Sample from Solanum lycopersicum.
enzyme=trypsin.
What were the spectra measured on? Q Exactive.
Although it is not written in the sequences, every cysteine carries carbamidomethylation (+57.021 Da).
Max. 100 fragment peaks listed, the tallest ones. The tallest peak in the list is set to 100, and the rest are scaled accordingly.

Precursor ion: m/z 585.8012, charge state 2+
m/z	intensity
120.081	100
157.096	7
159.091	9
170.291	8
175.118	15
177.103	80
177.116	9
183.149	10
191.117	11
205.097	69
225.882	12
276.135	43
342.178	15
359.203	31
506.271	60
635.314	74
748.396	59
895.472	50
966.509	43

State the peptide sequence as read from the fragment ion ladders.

Taking the precursor at m/z 585.8012 with its charge of 2+, we get a neutral mass of 1169.588 Da.

y series, read from the C-terminus, starting from water plus a proton (19.018):
y1 175.118: +156.100 = R
y3 359.203: +184.085 = tentatively P + S, order unknown
y4 506.271: +147.068 = F
y5 635.314: +129.043 = E
y6 748.396: +113.082 = L/I
y7 895.472: +147.076 = F
y8 966.509: +71.037 = A
Last y -> MH+ (whole peptide): 204.09 = tentatively F + G, order unknown

The b ions, taken from the N-terminus, build up from a proton (1.007):
b2 205.097: +204.090 = tentatively F + G, order unknown
b3 276.135: +71.038 = A

Reading, N- to C-terminus: {204.090}AFLEF{184.085}R (unresolved stretches are given as masses). I and L are not distinguished.

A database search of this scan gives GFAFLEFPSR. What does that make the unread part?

204.090 Da is GF, whose residues add up to 204.090.
184.085 Da is PS, whose residues add up to 184.085.
The whole peptide comes to 1169.587 Da, against 1169.588 measured.

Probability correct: 99%
Marked peaks: 120.081 -> Imm-F, 175.118 -> y1, 177.103 -> a2, 205.097 -> b2, 276.135 -> b3, 342.178 -> y3-NH3, 359.203 -> y3, 506.271 -> y4, 635.314 -> y5, 748.396 -> y6, 895.472 -> y7, 966.509 -> y8